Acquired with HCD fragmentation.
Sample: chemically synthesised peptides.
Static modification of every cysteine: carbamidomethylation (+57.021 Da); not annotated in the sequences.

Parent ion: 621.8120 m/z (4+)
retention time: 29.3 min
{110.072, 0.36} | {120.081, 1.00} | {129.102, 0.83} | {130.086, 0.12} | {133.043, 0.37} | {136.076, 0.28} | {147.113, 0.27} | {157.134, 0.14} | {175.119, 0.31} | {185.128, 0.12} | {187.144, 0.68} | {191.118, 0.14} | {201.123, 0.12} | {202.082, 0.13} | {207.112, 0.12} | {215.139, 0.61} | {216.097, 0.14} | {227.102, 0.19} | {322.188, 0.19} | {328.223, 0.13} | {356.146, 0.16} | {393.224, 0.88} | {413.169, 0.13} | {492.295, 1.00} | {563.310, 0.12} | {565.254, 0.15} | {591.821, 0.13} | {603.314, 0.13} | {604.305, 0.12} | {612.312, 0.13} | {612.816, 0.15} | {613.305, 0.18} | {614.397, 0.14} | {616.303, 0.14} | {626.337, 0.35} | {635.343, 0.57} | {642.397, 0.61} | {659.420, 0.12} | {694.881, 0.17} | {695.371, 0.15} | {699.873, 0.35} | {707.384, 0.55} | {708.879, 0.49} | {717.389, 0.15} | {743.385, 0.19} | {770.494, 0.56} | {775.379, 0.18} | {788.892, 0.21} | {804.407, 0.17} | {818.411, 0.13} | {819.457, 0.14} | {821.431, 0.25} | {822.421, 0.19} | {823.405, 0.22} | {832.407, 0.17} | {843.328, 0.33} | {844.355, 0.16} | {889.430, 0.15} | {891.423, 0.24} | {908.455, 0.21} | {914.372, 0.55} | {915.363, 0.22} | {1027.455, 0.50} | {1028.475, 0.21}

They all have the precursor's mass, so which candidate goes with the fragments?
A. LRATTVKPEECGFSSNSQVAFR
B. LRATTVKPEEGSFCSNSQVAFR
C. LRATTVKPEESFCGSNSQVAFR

B
Matches (b and y ions) = 13 for A, 16 for B and 13 for C.

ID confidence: 0.99
Marked peaks:
ion	m/z
imm. F	120.081
imm. C(cam)	133.043
y1	175.119
int. TV	201.123
int. SN	202.082
int. SQ	216.097
int. PE	227.102
y2	322.188
int. PEE	356.146
y3	393.224
int. PEEG	413.169
y4	492.295
b10^2	563.310
b11^2	591.821
a6	614.397
b12-18^2	626.337
b12^2	635.343
b6	642.397
b13-18^2	699.873
y6	707.384
b13^2	708.879
b7	770.494
b14^2	788.892
y7-17	804.407
y7	821.431
b15-18^2	823.405
b15^2	832.407
b16^2	889.430
y8-17	891.423
y8	908.455